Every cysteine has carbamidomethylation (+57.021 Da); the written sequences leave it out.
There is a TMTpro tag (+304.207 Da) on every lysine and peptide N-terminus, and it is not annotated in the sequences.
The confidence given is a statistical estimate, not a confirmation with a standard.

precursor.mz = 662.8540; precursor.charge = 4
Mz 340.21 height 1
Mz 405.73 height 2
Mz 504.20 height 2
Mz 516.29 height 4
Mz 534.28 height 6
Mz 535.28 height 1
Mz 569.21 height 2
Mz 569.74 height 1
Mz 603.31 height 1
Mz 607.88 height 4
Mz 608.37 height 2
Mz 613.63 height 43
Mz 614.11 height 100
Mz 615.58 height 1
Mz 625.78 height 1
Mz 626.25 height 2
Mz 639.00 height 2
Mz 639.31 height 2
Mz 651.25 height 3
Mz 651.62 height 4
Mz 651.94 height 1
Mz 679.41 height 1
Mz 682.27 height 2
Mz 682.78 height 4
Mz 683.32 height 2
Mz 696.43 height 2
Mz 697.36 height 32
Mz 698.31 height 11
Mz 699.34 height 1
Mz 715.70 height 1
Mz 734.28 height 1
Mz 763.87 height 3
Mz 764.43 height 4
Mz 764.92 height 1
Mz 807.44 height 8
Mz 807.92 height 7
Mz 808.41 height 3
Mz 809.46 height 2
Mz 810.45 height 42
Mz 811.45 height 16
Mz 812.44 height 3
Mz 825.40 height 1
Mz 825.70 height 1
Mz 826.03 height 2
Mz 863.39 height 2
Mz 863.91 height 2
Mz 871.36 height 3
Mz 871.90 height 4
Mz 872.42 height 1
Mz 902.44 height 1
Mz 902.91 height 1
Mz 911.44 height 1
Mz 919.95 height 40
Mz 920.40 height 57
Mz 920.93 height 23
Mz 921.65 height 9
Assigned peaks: {"763.87": "y12++", "807.44": "y13++", "871.90": "y14++", "920.40": "y15++", "614.11": "y15+++", "534.28": "b3", "697.36": "b4", "810.45": "b5", "516.29": "b3-H2O", "535.28": "b3 iso1", "698.31": "b4 iso1", "811.45": "b5 iso1"}
Call: AGTYLPQSYLIHEHMVITDR (almost certain, 99%)
Mods: only the fixed ones | Precursor error: +4.4 ppm | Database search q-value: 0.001 | Precursor neutral mass: 2647.387 Da | Residues the ladder does not order: A1-T3, Y9-R20

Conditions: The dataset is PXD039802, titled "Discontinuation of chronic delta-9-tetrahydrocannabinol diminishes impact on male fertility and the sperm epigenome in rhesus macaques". Organism: Macaca mulatta. The sample: run type: fraction series; material: seminal fluid; mixed conditions: pre-THC, moderate THC, heavy THC and post-discontinuation samples plus pooled reference. The proteins underwent trypsin digestion. Source instrument: Orbitrap Fusion. MS2 resolution: low (0.5 m/z tolerance).